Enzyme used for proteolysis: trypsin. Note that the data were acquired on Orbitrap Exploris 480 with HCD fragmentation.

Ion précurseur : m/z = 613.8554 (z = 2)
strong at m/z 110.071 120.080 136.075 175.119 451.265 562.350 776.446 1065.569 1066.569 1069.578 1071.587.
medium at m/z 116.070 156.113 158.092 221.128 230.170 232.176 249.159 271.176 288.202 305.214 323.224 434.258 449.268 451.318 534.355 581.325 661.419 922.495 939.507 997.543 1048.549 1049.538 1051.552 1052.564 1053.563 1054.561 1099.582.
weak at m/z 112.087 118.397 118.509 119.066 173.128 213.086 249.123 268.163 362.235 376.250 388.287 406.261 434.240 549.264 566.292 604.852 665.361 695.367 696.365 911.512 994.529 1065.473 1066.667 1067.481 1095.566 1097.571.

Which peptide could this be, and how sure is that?
(tmtpro)-GSLVDYLR [confident]

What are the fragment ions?
112.087 is imm R-NH3; 136.075 is imm Y; 158.092 is y1-NH3; 175.119 is y1; 271.176 is y2-NH3; 288.202 is y2; 305.214 is tag ion; 362.235 is b1; 434.240 is y3-NH3; 449.268 is b2; 451.265 is y3; 534.355 is a3; 549.264 is y4-NH3; 562.350 is b3; 566.292 is y4; 604.852 is p-H2O++; 661.419 is b4; 665.361 is y5; 776.446 is b5; 911.512 is a6; 939.507 is b6

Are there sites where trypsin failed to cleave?
No, none.

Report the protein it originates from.
Tyrosine-protein kinase CSK (CSK, P41240), residues 272 to 279.

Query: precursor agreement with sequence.
Calculated m/z: 613.8568; error: -2.3 ppm.

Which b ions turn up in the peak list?
b1, b2, b3, b4, b5 and b6.